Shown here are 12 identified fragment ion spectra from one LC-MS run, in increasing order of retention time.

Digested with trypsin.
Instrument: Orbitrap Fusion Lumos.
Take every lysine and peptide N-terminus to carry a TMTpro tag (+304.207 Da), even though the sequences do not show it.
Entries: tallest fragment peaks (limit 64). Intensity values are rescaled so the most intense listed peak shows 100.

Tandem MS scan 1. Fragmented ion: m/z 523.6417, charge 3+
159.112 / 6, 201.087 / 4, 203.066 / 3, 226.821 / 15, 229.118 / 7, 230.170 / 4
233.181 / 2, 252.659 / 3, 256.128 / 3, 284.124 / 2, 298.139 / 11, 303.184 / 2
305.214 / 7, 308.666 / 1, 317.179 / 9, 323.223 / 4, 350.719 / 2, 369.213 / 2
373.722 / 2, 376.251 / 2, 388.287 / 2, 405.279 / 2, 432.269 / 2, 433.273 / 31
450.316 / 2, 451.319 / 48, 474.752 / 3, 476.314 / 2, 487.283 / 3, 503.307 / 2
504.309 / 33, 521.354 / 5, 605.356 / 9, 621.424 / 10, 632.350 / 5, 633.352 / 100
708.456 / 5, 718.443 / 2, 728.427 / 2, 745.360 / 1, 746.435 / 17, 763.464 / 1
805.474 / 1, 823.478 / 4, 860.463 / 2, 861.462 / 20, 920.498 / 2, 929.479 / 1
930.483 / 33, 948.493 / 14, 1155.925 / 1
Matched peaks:
* 451.319 = y1
* 621.424 = y3
* 708.456 = y4
* 823.478 = y5
* 433.273 = b1
* 504.309 = b2
* 633.352 = b3
* 746.435 = b4
* 861.462 = b5
* 948.493 = b6
* 805.474 = y5-H2O
* 487.283 = b2-NH3
* 728.427 = b4-H2O
* 930.483 = b6-H2O
* 405.279 = a1
* 476.314 = a2
* 605.356 = a3
* 718.443 = a4
* 920.498 = a6
* 201.087 = internal AE
* 203.066 = internal DS
* 229.118 = internal LD
* 305.214 = intact tag
Top candidate: QAELDSVAK
Conf.: 99%
Modified residues: only the fixed ones
Formula: C56[13C]14H119N13[15N]4O22
Calculated monoisotopic mass: 1567.9067 Da
Precursor error: -2.2 ppm

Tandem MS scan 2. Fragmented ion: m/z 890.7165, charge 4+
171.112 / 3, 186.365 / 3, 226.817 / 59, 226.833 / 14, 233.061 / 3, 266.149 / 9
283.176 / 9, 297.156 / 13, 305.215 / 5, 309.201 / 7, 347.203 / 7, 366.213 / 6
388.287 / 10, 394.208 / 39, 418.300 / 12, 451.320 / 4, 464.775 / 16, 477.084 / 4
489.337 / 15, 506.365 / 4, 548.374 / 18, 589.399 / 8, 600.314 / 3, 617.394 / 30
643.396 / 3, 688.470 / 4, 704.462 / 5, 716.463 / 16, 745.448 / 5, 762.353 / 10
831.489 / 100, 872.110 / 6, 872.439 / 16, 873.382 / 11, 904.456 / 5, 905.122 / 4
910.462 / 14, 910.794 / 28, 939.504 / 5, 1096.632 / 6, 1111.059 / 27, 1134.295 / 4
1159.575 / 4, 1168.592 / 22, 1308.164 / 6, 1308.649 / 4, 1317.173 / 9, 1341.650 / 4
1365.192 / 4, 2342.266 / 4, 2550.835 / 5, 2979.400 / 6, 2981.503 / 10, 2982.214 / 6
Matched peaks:
* 548.374 = y2
* 704.462 = y4
* 939.504 = y14 2+
* 1168.592 = y18 2+
* 1365.192 = y22 2+
* 910.462 = y22 3+
* 418.300 = b1
* 489.337 = b2
* 617.394 = b3
* 716.463 = b4
* 831.489 = b5
* 1096.632 = b8
* 1111.059 = y17-H2O 2+
* 1159.575 = y18-H2O 2+
* 589.399 = a3
* 688.470 = a4
* 266.149 = internal PPA
* 297.156 = internal PAQ
* 394.208 = internal PPAQ
* 305.215 = intact tag
* 910.794 = y22 3+ 13C
Top candidate: LAQVDPPAQPTMETQDRVETENTGVKP
Conf.: 90%
Modified residues: only the fixed ones
Formula: C140[13C]14H253N37[15N]4O52S
Calculated monoisotopic mass: 3558.8485 Da
Precursor error: -3.3 ppm

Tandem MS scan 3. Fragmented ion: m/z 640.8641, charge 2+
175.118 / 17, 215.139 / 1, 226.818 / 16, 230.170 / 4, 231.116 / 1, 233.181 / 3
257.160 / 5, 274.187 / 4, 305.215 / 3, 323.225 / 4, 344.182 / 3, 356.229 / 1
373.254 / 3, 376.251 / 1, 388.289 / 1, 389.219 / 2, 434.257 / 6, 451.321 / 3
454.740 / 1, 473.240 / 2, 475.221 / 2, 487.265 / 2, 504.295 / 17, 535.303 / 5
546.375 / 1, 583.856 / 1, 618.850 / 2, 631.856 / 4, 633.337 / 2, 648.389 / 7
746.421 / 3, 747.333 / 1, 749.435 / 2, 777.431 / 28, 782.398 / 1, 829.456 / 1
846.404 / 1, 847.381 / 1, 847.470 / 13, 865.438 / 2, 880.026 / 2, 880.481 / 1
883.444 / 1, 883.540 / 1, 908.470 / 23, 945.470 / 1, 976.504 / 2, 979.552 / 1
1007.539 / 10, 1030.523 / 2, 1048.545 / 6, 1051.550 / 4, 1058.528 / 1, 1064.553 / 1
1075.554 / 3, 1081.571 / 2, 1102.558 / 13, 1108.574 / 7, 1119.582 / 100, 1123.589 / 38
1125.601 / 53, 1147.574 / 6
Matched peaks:
* 175.118 = y1
* 274.187 = y2
* 373.254 = y3
* 504.295 = y4
* 633.337 = y5
* 746.421 = y6
* 847.470 = y7
* 434.257 = b1
* 535.303 = b2
* 648.389 = b3
* 777.431 = b4
* 908.470 = b5
* 1007.539 = b6
* 257.160 = y2-NH3
* 356.229 = y3-NH3
* 487.265 = y4-NH3
* 829.456 = y7-H2O
* 749.435 = a4
* 880.481 = a5
* 631.856 = precursor-H2O 2+
* 344.182 = internal TLE
* 473.240 = internal LEMV
* 475.221 = internal TLEM
* 305.215 = intact tag
Top candidate: ETLEMVVR
Conf.: 99%
Modified residues: only the fixed ones
Formula: C49[13C]7H98N12[15N]2O17S
Calculated monoisotopic mass: 1279.7131 Da
Precursor error: +0.5 ppm

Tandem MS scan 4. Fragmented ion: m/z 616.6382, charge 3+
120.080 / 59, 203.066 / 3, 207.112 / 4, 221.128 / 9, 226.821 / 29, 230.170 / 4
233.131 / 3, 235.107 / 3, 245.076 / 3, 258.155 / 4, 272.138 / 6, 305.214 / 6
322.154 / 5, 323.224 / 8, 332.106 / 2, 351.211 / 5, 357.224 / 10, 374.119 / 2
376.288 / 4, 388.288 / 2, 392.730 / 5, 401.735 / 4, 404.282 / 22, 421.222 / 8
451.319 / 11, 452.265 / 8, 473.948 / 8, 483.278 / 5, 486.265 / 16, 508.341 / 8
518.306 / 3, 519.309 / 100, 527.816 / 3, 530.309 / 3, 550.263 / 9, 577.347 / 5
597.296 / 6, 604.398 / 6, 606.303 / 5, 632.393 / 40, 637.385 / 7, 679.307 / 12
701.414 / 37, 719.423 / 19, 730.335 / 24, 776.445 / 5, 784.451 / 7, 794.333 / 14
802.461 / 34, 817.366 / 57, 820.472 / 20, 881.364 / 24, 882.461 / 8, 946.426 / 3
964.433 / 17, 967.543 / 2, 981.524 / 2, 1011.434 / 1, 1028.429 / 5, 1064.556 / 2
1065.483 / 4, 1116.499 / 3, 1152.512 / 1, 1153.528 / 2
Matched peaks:
* 322.154 = y2
* 421.222 = y3
* 550.263 = y4
* 679.307 = y5
* 794.333 = y6
* 881.364 = y7
* 1028.429 = y8
* 404.282 = b1
* 519.309 = b2
* 632.393 = b3
* 719.423 = b4
* 820.472 = b5
* 967.543 = b6
* 258.155 = y2-CH4SO
* 357.224 = y3-CH4SO
* 486.265 = y4-CH4SO
* 730.335 = y6-CH4SO
* 817.366 = y7-CH4SO
* 964.433 = y8-CH4SO
* 1065.483 = y9-CH4SO
* 1152.512 = y10-CH4SO
* 701.414 = b4-H2O
* 802.461 = b5-H2O
* 376.288 = a1
* 604.398 = a3
* 203.066 = internal SD
* 207.112 = internal FS-CO
* 235.107 = internal FS
* 245.076 = internal DE
* 332.106 = internal SDE
* 374.119 = internal DEE
* 120.080 = imm(F)
* 305.214 = intact tag
Top candidate: VDLSTFSDEEVM(ox)R
Conf.: 99%
Modified residues: oxidation on M12
Formula: C72[13C]7H127N17[15N]2O29S
Calculated monoisotopic mass: 1846.8943 Da
Precursor error: -0.8 ppm

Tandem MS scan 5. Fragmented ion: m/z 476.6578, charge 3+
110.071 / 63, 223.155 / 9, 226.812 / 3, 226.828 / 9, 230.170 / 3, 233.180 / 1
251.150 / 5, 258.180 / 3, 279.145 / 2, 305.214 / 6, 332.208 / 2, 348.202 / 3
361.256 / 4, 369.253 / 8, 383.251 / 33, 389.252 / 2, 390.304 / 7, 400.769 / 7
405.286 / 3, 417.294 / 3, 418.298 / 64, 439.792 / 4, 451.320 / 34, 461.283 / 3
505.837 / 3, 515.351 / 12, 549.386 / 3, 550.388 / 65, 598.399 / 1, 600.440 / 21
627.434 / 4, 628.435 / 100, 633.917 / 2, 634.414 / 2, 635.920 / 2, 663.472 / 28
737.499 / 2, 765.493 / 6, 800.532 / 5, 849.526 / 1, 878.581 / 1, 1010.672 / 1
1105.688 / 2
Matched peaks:
* 451.320 = y1
* 550.388 = y2
* 663.472 = y3
* 800.532 = y4
* 400.769 = y4 2+
* 1010.672 = y6
* 505.837 = y6 2+
* 418.298 = b1
* 515.351 = b2
* 628.435 = b3
* 765.493 = b4
* 383.251 = b4 2+
* 878.581 = b5
* 439.792 = b5 2+
* 390.304 = a1
* 600.440 = a3
* 737.499 = a4
* 223.155 = internal IH-CO
* 251.150 = internal IH
* 348.202 = internal PIH
* 110.071 = imm(H)
* 305.214 = intact tag
Top candidate: LPIHIVK
Conf.: 99%
Modified residues: only the fixed ones
Formula: C56[13C]14H120N12[15N]4O14
Calculated monoisotopic mass: 1426.9521 Da
Precursor error: -0.4 ppm

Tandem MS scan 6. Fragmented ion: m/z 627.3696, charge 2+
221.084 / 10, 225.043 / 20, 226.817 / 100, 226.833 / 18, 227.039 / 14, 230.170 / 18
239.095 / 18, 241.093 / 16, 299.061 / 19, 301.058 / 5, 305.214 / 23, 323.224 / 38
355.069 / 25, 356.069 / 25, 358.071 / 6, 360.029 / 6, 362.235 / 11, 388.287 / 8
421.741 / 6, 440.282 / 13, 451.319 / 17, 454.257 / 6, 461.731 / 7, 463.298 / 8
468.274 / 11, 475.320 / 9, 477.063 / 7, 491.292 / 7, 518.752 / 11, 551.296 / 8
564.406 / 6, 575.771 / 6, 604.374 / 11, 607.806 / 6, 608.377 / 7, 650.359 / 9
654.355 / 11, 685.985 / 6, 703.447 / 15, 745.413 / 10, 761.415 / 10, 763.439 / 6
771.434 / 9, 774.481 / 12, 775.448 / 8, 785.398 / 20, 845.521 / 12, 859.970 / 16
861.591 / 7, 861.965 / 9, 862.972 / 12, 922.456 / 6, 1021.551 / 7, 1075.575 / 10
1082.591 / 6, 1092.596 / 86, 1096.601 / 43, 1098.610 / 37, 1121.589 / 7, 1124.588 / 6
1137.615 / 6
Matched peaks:
* 551.296 = y5
* 650.359 = y6
* 763.439 = y7
* 491.292 = b1
* 604.374 = b2
* 703.447 = b3
* 774.481 = b4
* 845.521 = b5
* 463.298 = a1
* 305.214 = intact tag
Top candidate: WLVAAYAR
Conf.: 90%
Modified residues: only the fixed ones
Formula: C54[13C]7H93N13[15N]2O13
Calculated monoisotopic mass: 1252.7253 Da
Precursor error: -0.5 ppm

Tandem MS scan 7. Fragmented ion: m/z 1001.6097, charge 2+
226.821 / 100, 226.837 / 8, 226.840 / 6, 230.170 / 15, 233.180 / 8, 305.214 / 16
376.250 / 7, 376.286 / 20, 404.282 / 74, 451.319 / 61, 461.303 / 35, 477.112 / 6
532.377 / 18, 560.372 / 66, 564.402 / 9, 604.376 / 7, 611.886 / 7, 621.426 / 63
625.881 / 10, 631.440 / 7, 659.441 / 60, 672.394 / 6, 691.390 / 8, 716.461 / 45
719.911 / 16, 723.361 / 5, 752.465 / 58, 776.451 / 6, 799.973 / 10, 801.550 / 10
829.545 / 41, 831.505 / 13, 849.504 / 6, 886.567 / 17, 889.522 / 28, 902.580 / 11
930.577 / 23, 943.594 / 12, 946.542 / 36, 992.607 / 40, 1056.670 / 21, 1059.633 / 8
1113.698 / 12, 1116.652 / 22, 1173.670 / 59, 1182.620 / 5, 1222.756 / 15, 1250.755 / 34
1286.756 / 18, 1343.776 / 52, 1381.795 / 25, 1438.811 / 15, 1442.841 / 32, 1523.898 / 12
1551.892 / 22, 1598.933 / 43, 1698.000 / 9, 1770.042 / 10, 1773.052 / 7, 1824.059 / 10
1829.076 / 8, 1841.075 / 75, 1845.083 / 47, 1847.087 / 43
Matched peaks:
* 451.319 = y1
* 564.402 = y2
* 621.426 = y3
* 752.465 = y4
* 889.522 = y5
* 946.542 = y6
* 1059.633 = y7
* 1116.652 = y8
* 1173.670 = y9
* 1286.756 = y10
* 1343.776 = y11
* 672.394 = y11 2+
* 1442.841 = y12
* 1598.933 = y14
* 799.973 = y14 2+
* 404.282 = b1
* 461.303 = b2
* 560.372 = b3
* 659.441 = b4
* 716.461 = b5
* 829.545 = b6
* 886.567 = b7
* 943.594 = b8
* 1056.670 = b9
* 1113.698 = b10
* 1250.755 = b11
* 625.881 = b11 2+
* 1381.795 = b12
* 1438.811 = b13
* 719.911 = b13 2+
* 1551.892 = b14
* 776.451 = b14 2+
* 376.286 = a1
* 532.377 = a3
* 801.550 = a6
* 1222.756 = a11
* 1523.898 = a14
* 992.607 = precursor-H2O 2+
* 305.214 = intact tag
Top candidate: VGVVGIGGLGHMGIK
Conf.: 99%
Modified residues: only the fixed ones
Formula: C78[13C]14H158N20[15N]4O22S
Calculated monoisotopic mass: 2001.2054 Da
Precursor error: -0.3 ppm

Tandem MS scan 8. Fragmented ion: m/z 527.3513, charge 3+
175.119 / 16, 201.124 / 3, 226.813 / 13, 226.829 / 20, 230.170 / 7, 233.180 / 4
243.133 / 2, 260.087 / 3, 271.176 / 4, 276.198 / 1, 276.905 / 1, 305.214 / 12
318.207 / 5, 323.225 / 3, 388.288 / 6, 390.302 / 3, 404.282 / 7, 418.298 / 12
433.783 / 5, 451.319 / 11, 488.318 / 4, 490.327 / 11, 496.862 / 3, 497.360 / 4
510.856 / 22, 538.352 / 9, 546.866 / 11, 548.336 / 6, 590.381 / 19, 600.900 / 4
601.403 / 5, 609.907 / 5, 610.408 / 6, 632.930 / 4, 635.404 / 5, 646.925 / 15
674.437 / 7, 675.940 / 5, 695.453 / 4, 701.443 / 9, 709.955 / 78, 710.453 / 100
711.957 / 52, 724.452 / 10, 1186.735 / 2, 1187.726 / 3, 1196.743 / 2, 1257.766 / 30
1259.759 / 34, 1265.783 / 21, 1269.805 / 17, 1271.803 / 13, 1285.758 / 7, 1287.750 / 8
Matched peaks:
* 175.119 = y1
* 488.318 = y4
* 601.403 = y5
* 433.783 = b2 2+
* 490.327 = b3 2+
* 546.866 = b4 2+
* 590.381 = b5 2+
* 646.925 = b6 2+
* 271.176 = y2-NH3
* 538.352 = b4-NH3 2+
* 305.214 = intact tag
Top candidate: EKLLSLLR
Conf.: 90%
Modified residues: only the fixed ones
Formula: C60[13C]14H132N14[15N]4O18
Calculated monoisotopic mass: 1579.0318 Da
Precursor error: +0.2 ppm

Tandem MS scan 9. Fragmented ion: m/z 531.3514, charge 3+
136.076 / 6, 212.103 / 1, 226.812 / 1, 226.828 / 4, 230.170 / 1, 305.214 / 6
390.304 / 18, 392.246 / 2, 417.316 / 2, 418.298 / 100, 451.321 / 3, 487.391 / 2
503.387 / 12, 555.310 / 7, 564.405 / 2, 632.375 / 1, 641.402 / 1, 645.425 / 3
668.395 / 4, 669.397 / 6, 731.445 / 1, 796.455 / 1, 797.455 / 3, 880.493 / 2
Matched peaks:
* 451.321 = y1
* 564.405 = y2
* 645.425 = b3
* 305.214 = intact tag
Top candidate: NLLIGNVIK
Conf.: 90%
Modified residues: only the fixed ones
Formula: C61[13C]14H132N14[15N]4O18
Calculated monoisotopic mass: 1591.0318 Da
Precursor error: +0.4 ppm

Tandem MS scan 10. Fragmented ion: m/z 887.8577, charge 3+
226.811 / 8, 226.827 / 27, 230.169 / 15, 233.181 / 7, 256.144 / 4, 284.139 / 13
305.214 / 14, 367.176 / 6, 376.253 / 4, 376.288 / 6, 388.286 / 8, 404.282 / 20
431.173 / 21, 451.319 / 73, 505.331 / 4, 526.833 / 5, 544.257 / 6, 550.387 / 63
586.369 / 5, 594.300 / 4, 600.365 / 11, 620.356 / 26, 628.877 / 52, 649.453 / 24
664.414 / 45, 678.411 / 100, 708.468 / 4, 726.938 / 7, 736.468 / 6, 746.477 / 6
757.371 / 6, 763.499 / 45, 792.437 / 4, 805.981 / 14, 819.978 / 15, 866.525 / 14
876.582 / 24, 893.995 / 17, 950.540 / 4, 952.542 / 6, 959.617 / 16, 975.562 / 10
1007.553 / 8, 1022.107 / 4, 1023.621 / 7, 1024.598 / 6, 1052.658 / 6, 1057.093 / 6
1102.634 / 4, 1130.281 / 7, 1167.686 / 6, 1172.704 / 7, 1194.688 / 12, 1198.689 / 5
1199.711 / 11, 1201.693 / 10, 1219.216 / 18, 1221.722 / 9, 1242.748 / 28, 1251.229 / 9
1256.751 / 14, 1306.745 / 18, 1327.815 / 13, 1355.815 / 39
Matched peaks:
* 451.319 = y1
* 550.387 = y2
* 649.453 = y3
* 763.499 = y4
* 876.582 = y5
* 1023.621 = y6
* 1306.745 = y8
* 404.282 = b1
* 505.331 = b2
* 620.356 = b3
* 1052.658 = b4
* 526.833 = b4 2+
* 600.365 = b5 2+
* 1256.751 = b6
* 628.877 = b6 2+
* 1355.815 = b7
* 678.411 = b7 2+
* 726.938 = b8 2+
* 819.978 = b9 2+
* 746.477 = y4-NH3
* 959.617 = y6-CH4SO
* 1242.748 = y8-CH4SO
* 376.288 = a1
* 1327.815 = a7
* 866.525 = precursor-CH4SO 3+
* 256.144 = internal PW-CO
* 284.139 = internal PW
* 431.173 = internal PWM(ox)
* 544.257 = internal PWM(ox)I
* 736.468 = internal KFGV
* 757.371 = internal PWM(ox)INV
* 305.214 = intact tag
Top candidate: VTDKFGVPWM(ox)INVVK
Conf.: 99%
Modified residues: oxidation on M10
Formula: C106[13C]21H204N22[15N]6O30S
Calculated monoisotopic mass: 2660.5546 Da
Precursor error: -1.2 ppm

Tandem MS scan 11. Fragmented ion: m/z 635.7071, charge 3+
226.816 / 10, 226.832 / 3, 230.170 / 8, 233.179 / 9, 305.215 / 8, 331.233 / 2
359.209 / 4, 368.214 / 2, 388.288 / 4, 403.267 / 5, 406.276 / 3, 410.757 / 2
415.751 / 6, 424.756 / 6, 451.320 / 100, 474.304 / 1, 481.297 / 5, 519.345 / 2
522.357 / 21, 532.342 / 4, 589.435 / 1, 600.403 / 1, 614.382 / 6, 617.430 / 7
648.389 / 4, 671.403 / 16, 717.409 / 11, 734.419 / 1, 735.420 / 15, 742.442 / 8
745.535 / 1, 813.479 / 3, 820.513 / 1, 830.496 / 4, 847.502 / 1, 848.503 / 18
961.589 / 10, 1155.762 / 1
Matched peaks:
* 451.320 = y1
* 614.382 = y2
* 671.403 = y3
* 742.442 = y4
* 813.479 = y5
* 519.345 = b2
* 648.389 = b3
* 735.420 = b4
* 848.503 = b5
* 961.589 = b6
* 717.409 = b4-H2O
* 830.496 = b5-H2O
* 820.513 = a5
* 305.215 = intact tag
Top candidate: TLESILMAAGYK
Conf.: 99%
Modified residues: only the fixed ones
Formula: C74[13C]14H147N15[15N]4O24S
Calculated monoisotopic mass: 1904.0938 Da
Precursor error: +3.0 ppm

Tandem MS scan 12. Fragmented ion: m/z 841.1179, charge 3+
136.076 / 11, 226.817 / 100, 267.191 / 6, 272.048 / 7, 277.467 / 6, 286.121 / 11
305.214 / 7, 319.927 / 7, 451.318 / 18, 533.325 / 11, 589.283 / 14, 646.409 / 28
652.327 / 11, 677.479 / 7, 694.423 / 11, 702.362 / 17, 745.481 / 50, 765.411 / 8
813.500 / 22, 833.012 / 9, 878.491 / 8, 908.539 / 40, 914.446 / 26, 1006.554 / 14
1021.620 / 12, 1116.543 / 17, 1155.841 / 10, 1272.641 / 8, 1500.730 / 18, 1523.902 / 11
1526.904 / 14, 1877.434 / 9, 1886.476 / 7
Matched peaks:
* 589.283 = y5
* 702.362 = y6
* 914.446 = y8
* 1116.543 = y10
* 1272.641 = y12
* 1500.730 = y14
* 533.325 = b2
* 646.409 = b3
* 745.481 = b4
* 908.539 = b5
* 1021.620 = b6
* 286.121 = internal PMG
* 136.076 = imm(Y)
* 305.214 = intact tag
Top candidate: LDLVYLPMGVTTPDIWGGNR
Conf.: 99%
Modified residues: only the fixed ones
Formula: C109[13C]7H182N26[15N]2O32S
Calculated monoisotopic mass: 2520.3371 Da
Precursor error: -2.1 ppm